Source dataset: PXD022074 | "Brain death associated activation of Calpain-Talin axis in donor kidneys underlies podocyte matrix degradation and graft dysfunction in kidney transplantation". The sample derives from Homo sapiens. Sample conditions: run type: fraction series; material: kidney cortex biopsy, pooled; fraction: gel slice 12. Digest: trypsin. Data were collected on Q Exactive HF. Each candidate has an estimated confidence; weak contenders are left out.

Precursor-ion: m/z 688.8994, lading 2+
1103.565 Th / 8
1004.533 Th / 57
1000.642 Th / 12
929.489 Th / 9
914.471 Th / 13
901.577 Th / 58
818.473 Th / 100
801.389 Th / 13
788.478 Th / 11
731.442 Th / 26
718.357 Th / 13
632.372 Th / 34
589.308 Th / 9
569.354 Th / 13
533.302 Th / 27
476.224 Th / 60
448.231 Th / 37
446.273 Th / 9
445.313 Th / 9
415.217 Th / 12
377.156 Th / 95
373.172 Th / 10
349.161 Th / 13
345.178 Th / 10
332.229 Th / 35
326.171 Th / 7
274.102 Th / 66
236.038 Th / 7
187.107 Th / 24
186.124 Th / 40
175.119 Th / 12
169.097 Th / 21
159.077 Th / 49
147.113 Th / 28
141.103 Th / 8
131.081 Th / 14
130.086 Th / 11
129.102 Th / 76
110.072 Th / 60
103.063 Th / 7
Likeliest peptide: (pyro)-QQHVIETLIGKK
Reliability: almost certain, 99%
Chemical formula: C62H105N17O18
Precursor mass error: +1.4 ppm
Protein match: T-complex protein 1 subunit epsilon (CCT5, P48643)
Organism: Homo sapiens
Order taken from the database: Q1-Q2, T7-L8, G10-K11
Peak labels:
- y1, 147.113
- y3, 332.229
- y4, 445.313
- y7, 788.478
- y8, 901.577
- y9, 1000.642
- y10 2+, 569.354
- b3, 377.156
- b4, 476.224
- b5, 589.308
- b6, 718.357
- y1-H2O, 129.102
- y1-NH3, 130.086
- b7-H2O, 801.389
- b8-H2O, 914.471
- a3, 349.161
- a4, 448.231
- internal GK, 186.124
- immonium H, 110.072